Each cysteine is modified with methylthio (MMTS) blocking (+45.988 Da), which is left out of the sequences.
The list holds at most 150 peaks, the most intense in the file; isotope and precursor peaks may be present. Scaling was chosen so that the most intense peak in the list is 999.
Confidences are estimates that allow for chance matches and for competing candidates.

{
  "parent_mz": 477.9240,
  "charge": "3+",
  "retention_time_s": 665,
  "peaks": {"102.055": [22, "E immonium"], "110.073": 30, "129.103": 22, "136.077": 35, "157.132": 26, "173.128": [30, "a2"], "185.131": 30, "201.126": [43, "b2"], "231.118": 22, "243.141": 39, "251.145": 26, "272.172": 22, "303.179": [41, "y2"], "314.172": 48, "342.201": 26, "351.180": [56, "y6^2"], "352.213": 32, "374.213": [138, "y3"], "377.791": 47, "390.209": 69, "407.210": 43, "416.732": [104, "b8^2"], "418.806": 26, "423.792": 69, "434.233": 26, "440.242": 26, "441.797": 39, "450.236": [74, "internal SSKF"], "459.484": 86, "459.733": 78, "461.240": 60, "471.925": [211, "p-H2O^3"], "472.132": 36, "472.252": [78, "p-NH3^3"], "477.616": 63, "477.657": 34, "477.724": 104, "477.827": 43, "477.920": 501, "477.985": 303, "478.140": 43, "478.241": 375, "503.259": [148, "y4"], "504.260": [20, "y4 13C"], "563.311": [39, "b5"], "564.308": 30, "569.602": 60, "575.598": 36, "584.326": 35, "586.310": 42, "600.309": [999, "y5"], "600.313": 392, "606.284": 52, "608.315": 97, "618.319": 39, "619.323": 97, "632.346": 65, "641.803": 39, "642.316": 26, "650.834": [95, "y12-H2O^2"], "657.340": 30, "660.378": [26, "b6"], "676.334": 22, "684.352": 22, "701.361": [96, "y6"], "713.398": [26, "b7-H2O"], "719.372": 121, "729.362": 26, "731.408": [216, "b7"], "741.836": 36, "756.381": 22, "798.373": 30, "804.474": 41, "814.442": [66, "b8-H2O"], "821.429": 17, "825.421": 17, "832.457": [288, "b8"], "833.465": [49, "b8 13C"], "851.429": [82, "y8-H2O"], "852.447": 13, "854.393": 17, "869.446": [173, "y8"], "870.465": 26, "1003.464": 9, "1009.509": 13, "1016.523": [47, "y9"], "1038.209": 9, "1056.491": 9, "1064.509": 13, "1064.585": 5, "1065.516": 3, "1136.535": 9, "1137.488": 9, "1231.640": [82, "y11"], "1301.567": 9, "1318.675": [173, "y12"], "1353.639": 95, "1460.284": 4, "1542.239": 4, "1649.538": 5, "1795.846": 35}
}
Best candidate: ISSKFPATPEAQR
Confidence: 99%
Lower-ranked matches: none
Elemental formula: C63H102N18O20
Precursor error: -1.1 ppm
Explained intensity: 45%
Cleavages seen: 10 of 12
Source protein: Eukaryotic translation initiation factor 4E, putative (Tb11.01.3630, Q383A4)
Position in protein: 137-149
Neutral mass: 1430.750 Da
Residues whose order the peaks leave open: S3-K4, Q12-R13

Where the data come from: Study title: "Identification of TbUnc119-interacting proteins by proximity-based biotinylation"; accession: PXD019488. The sample was prepared from Trypanosoma brucei. Sample details: strain: procyclic form; material: cells; genotype: N-terminal BioID2 fusion of TbUnc119 (3HA-BioID2-TbUnc119), cumate-inducible; treatment: proximity biotinylation bait: TbUnc119; extract: streptavidin affinity-purified biotinylated proteins, on-bead trypsin digest. The protein sample was treated with trypsin for digestion. These spectra were measured on TripleTOF 5600.